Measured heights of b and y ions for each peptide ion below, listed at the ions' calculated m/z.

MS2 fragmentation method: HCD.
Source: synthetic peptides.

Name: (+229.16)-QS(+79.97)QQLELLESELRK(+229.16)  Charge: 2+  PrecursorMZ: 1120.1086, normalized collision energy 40
376.276/100 y1
358.229/87 b1
645.461/58 y3
861.536/47 y5
1216.746/25 y8
1103.662/19 y7
1345.789/19 y9
990.578/15 y6
673.398/13 y9++
1458.873/13 y10
1586.932/12 y11
781.344/9 b4

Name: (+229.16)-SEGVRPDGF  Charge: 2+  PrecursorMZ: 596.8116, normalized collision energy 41
485.761/100 b7++
503.266/93 b3
602.335/55 b4
446.245/34 b2
747.378/33 y7
379.722/32 b5++
435.187/30 y4
317.202/20 b1
166.086/19 y1
223.108/9 y2
514.272/8 b8++
876.421/7 y8
338.135/6 y3
591.289/6 y5
428.248/5 b6++
690.357/3 y6
758.436/1 b5

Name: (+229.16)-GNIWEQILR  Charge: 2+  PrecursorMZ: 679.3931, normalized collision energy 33
175.119/100 y1
529.346/50 y4
829.441/46 b5
957.499/46 b6
514.319/42 b3
700.398/38 b4
401.235/25 b2
1070.583/23 b7
658.388/22 y5
844.468/19 y6
1071.595/17 y8
1183.667/16 b8
287.192/15 b1
288.203/9 y2
401.287/6 y3
536.301/5 y8++

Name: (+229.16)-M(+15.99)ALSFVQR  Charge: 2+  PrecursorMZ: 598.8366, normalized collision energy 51
175.119/100 y1
820.468/22 y7
549.314/16 y4
303.178/15 y2
636.346/11 y5
402.246/10 y3
448.243/10 b2
749.430/9 y6
648.359/8 b4
377.206/7 b1
561.327/6 b3

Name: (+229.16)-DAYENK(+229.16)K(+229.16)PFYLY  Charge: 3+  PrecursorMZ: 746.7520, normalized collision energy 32
768.953/100 b7++
947.529/61 y11++
765.958/54 y8++
345.197/46 b1
708.340/43 b4
590.324/29 b6++
702.350/29 y5
972.545/25 b10++
1059.608/25 y6
416.234/21 b2
830.479/21 y9++
579.298/18 b3
708.936/18 y7++
891.014/18 b9++
912.011/18 y10++
822.383/14 b5
182.081/11 y1
295.165/7 y2
1029.087/7 b11++
1179.641/7 b6

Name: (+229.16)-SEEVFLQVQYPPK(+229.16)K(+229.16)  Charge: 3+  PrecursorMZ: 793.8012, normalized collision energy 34
464.323/100 y4++
927.639/85 y4
821.424/64 b5
674.356/39 b4
934.508/30 b6
1062.567/27 b7
830.586/23 y3
545.855/20 y5++
575.287/15 b3
376.276/14 y1
1090.703/12 y5
1161.635/12 b8
659.418/9 y7++
609.884/8 y6++
1289.694/8 b9
415.797/6 y3++
446.245/5 b2
733.534/5 y2
1218.761/5 y6
317.202/3 b1
723.448/3 y8++
779.990/3 y9++
1317.829/3 y7
1452.757/3 b10
1002.564/2 b13++